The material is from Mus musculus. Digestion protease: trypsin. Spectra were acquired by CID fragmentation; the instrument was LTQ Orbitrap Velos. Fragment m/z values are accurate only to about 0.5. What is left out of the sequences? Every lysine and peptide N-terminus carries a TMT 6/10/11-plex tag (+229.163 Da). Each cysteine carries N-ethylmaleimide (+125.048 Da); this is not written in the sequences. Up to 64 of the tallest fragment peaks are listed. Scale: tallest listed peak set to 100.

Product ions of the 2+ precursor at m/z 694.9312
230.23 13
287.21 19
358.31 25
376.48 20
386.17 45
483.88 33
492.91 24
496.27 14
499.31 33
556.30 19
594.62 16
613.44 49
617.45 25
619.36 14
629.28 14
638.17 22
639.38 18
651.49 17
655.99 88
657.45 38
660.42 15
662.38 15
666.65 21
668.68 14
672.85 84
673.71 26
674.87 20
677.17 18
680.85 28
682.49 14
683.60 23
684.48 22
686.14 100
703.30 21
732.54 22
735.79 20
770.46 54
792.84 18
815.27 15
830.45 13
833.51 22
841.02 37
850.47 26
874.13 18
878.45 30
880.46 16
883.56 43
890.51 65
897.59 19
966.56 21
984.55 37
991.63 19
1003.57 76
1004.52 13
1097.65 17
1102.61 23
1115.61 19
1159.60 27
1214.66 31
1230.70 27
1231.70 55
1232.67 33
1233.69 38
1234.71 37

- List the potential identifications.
  GVLGTILTMVR (99%)

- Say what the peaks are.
  m/z 287.21: b(1)
m/z 358.31: a(2)
m/z 386.17: b(2)
m/z 499.31: b(3)
m/z 556.30: b(4)
m/z 619.36: y(5)
m/z 657.45: b(5)
m/z 686.14: prec-H2O++
m/z 732.54: y(6)
m/z 770.46: b(6)
m/z 833.51: y(7)
m/z 883.56: b(7)
m/z 890.51: y(8)
m/z 966.56: b(8)-H2O
m/z 984.55: b(8)
m/z 1003.57: y(9)
m/z 1004.52: y(9) M+1
m/z 1097.65: b(9)-H2O
m/z 1102.61: y(10)
m/z 1115.61: b(9)
m/z 1214.66: b(10)

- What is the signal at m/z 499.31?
  m/z 499.31: b(3), the first 3 residues (GVL), charge 1+.

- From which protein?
  Dicarboxylate carrier UCP2 (Ucp2, P70406), residues 61 to 71 (other genes whose proteins hold it: 1).